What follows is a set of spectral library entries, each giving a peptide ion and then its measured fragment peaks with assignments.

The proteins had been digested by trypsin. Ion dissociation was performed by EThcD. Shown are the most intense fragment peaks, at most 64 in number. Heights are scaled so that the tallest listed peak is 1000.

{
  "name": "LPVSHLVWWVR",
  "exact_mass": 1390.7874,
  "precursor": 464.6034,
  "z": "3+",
  "mz_array": [148.5085,178.3053,178.3117,178.3199,178.3273,185.1645,199.1550,213.1591,215.1385,242.1493,272.1598,274.1862,324.1967,327.2380,358.6835,414.2707,414.6991,419.2284,426.9086,444.2471,447.1180,450.2522,509.3074,525.3253,526.3339,551.3290,575.8224,591.3287,591.8353,613.9870,618.6758,619.3278,619.6578,630.3253,639.8577,643.3450,656.3754,664.4124,666.8631,714.3814,716.3600,729.3935,750.1898,763.4813,774.1126,798.4289,827.4726,828.3912,842.4788,911.5082,927.5267,928.4681,928.5355,929.9891,949.5623,963.8648,979.5374,1066.5695,1135.6366,1166.6394,1190.6947,1234.7042,1261.6744,1333.7477],
  "intensity_array": [84,48,79,444,37,37,49,54,66,224,452,37,35,69,98,99,78,1000,108,66,83,31,945,36,108,268,71,45,47,32,35,33,99,85,64,31,386,127,163,73,110,126,31,97,63,51,36,79,214,99,42,46,331,46,65,34,94,71,49,37,63,217,33,55],
  "assignment": ["","","","","","","","","","","","y2","b6^2","c3","","c4","","","y10^3","z3","","","","","","c5","","y9^2","y9^2 iso1","","","","","z4","y10^2","","","c6","","","","z5","","c7","","","","","z6","","","","","","c8","","z7","z8","c9","z9+1","","c10","y10-17",""]
}
Estimated probability: 99%

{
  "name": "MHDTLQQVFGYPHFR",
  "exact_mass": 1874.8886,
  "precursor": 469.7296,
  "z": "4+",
  "mz_array": [149.2782,156.2249,173.5558,178.3179,197.8469,199.1802,205.8290,210.9312,226.2977,227.1754,236.9115,329.9062,341.5124,345.2732,363.6653,369.5195,384.1975,388.6943,426.8841,427.2184,427.6950,439.6923,447.7045,448.2057,462.2295,463.9143,465.4714,477.2270,477.7299,502.2086,511.7632,513.0769,575.7926,598.2660,606.2981,632.3130,632.8174,688.3537,706.8147,711.3488,737.7227,781.3394,786.3742,786.8717,796.8906,854.3796,859.9073,860.4093,864.9211,970.4762,1525.3474],
  "intensity_array": [30,38,35,1000,31,51,37,31,33,55,38,38,36,35,126,36,36,39,42,47,130,37,47,49,301,73,78,84,90,67,120,42,189,66,64,40,49,97,41,103,47,77,55,66,55,64,100,133,71,54,38],
  "assignment": ["","","","","","","","","","","","","y8^3","","b6^2","","y9^3","y6^2","y10^3","y10^3 iso1","b7^2","","","","y7^2","","parent-17^4","b8^2","b8^2 iso1","c4","y8^2","","y9^2","b5","","","","z11^2","","","","","c13^2","c13^2 iso1","","b7","c14^2","c14^2 iso1","z14^2","c8",""]
}
Estimated probability: 99%